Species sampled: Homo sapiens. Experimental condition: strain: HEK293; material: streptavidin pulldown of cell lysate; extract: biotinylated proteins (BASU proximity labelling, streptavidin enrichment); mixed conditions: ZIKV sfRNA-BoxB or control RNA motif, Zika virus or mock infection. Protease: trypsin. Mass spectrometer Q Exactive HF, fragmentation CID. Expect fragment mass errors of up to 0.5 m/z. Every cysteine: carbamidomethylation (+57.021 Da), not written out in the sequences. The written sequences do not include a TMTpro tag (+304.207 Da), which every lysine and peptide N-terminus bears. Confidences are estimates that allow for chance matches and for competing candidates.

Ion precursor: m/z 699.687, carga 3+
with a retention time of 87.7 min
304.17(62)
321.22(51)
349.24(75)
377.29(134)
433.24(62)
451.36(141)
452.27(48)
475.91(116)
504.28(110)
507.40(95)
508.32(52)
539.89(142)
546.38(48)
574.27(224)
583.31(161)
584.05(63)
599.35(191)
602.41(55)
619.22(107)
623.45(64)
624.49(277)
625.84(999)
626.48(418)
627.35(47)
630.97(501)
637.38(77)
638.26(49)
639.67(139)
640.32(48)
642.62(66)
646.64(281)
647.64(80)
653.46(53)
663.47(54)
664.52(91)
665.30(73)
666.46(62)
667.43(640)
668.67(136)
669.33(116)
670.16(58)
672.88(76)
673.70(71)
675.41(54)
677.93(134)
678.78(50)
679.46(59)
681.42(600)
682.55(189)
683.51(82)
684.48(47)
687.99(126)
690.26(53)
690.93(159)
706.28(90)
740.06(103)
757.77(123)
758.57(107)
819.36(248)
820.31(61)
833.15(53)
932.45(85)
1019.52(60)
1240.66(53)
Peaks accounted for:
ion	m/z
y2	304.17
y4	504.28
y5	619.22
y6	706.28
y7	819.36
y9	1019.52
b2	546.38
b3	675.41
b5++	475.91
b6++	539.89
b7++	583.31
b10++	740.06
b8-H2O++	630.97
y10++ or b7-H2O++	574.27
b8++ or y11-NH3++	639.67
y8 or b5-H2O	932.45
y7 isotope	820.31
Suggested sequence: QIEQM(ox)QSLISDAEER
Reliability: 90%
Runners-up: n/a
Modifications: oxidation on M5
Formula: C80[13C]7H146N22[15N]2O33S
Backbone bonds with an ion: 10 of 14
From protein: Keratin, type II cytoskeletal 1b (KRT77, Q7Z794)
Residues: 402-416
Order not fixed by the main ion series: Q1-I2, Q4-M5, A12-E13, E14-R15